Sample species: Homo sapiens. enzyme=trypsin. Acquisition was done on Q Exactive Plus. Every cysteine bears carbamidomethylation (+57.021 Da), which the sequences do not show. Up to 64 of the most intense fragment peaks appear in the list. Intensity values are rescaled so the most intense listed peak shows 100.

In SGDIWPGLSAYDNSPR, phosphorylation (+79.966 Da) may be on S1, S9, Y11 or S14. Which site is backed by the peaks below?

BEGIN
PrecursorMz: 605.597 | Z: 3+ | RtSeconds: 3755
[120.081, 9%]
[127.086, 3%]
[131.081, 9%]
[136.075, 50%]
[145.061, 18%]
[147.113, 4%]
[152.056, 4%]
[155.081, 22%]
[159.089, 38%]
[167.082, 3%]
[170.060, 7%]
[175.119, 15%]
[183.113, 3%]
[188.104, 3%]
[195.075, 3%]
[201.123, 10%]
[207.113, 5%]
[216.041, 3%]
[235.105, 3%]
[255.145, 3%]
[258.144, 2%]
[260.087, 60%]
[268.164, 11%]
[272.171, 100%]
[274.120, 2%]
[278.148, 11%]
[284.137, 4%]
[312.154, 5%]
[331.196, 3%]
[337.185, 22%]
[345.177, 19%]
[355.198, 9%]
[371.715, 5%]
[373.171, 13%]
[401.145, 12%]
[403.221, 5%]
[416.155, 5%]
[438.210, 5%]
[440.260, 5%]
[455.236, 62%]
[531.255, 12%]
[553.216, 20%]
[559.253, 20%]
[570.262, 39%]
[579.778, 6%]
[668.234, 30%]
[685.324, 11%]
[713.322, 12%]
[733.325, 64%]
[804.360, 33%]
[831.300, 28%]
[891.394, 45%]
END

The residue carrying it is S14: SGDIWPGLSAYDNS[Phospho]PR. Putting the modification on S14 matches y4 at 553.216 and y5 at 668.234; putting it on Y11 does not. Checked against y4 at 553.216, y5 at 668.234 and y6 at 831.300: S14 fits, no fit for S9. With the modification on S14 there is a fit to b3 at 260.087, y5 at 668.234 and y6 at 831.300; with it on S1 there is not.

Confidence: very strong, 99%
Fragment annotation: y1 = 175.12; y2 = 272.17; y4 = 553.22; y5 = 668.23; y6 = 831.30; y6(2+) = 416.16; b2 = 145.06; b3 = 260.09; b4 = 373.17; b5 = 559.25; b7 = 713.32; y2-NH3 = 255.15; y4-H3PO4 = 455.24; y5-H3PO4 = 570.26; y6-H3PO4 = 733.33; y7-H3PO4 = 804.36; y8-H3PO4 = 891.39; y10-H3PO4(2+) = 531.26; y11-H3PO4(2+) = 579.78; a4 = 345.18; int PG-CO = 127.09; int PG = 155.08; int LS-H2O = 183.11; int LS = 201.12; int AY-CO = 207.11; int AY = 235.11; int GLS = 258.14; int PGL = 268.16; int WP = 284.14; int PGLS = 355.20; imm Y = 136.08; imm W = 159.09